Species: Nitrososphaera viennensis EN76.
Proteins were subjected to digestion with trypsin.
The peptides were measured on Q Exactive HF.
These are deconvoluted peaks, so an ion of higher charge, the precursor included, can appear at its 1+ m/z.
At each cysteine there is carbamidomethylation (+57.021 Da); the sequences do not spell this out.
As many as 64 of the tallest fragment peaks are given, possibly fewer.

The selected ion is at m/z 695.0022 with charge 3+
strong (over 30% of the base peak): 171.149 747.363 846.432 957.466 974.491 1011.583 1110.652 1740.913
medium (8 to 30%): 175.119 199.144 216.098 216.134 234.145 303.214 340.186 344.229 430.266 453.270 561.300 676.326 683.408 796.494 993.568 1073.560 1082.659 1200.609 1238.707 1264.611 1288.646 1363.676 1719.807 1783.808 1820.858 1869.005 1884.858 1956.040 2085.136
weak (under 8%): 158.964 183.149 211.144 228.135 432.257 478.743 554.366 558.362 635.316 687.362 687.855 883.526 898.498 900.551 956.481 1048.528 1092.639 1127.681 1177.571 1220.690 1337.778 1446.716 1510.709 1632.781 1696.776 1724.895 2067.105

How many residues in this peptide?
Residues: 19.

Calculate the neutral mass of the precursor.
2081.985 Da [(m/z − 1.00728) × 3].

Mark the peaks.
234.15 -> y2 +SK, 430.27 -> y4 +PV, 558.36 -> y5 +K, 1048.53 -> y9, 1177.57 -> y10 +E, 1264.61 -> y11 +S, 1363.68 -> y12 +V, 1510.71 -> y13 +M[Oxidation], 1696.78 -> y15 +GE, 1783.81 -> y16 +S, 1884.86 -> y17 +T, 199.14 -> b2 +VV, 216.13 -> y2-H2O, 1200.61 -> y11-CH4SO, 1446.72 -> y13-CH4SO, 1632.78 -> y15-CH4SO, 1719.81 -> y16-CH4SO, 1820.86 -> y17-CH4SO, 171.15 -> a2

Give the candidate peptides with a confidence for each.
{"VVTSGEM[Oxidation]VSEDEM[Oxidation]VKPVSK": 0.99}

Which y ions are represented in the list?
y2, y4, y5, y9, y10, y11, y12, y13, y15, y16 and y17.

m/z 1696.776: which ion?
Identity of m/z 1696.776: y15 - the last 15 residues (GEMVSEDEMVKPVSK), charge 1+.